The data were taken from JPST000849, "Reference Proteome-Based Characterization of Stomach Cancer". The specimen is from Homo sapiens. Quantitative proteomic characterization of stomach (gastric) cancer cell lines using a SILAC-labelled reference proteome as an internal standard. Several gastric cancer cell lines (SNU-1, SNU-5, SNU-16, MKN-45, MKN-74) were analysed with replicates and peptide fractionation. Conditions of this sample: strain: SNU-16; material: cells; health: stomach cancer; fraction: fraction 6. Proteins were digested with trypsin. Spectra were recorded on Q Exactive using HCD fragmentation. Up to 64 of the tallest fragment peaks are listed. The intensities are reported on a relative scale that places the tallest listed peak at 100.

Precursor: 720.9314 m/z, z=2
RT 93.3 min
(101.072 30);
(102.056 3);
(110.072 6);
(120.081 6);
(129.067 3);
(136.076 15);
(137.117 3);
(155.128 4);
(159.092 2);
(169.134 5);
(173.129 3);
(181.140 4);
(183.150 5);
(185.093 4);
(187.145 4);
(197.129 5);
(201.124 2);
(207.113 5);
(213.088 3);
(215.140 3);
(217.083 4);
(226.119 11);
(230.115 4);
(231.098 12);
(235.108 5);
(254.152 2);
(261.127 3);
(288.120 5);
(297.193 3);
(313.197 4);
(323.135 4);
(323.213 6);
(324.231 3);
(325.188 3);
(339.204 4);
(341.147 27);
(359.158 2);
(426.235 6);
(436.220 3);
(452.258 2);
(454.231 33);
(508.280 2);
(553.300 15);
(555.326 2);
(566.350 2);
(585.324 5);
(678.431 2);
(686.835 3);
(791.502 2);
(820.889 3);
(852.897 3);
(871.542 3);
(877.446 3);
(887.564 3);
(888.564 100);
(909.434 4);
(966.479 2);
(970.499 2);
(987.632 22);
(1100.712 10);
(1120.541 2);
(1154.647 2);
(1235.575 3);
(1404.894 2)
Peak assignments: 101.07 [Q immonium]; 102.06 [E immonium]; 169.13 [internal VP-28]; 181.14 [y1]; 185.09 [a2]; 197.13 [internal VP]; 213.09 [b2]; 226.12 [internal PQ]; 323.14 [b3-18]; 323.21 [y3]; 324.23 [internal PIL]; 339.20 [internal PQL]; 341.15 [b3]; 426.24 [a4]; 436.22 [b4-18]; 452.26 [y4]; 454.23 [b4]; 553.30 [b5]; 678.43 [y6]; 871.54 [y8-17]; 888.56 [y8]; 987.63 [y9]; 1100.71 [y10]
Peptide candidates:
#1 DPQLVPILIEAAR(+6) - 0.99
Modified residues: a heavy SILAC label on R13
Theoretical neutral mass: 1439.8443 Da
Intensity explained: 66%
Cleavages seen: 8 of 12
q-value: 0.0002
Measured neutral mass: 1439.848 Da
Residues the ladder does not order: D1-P2, P6-I7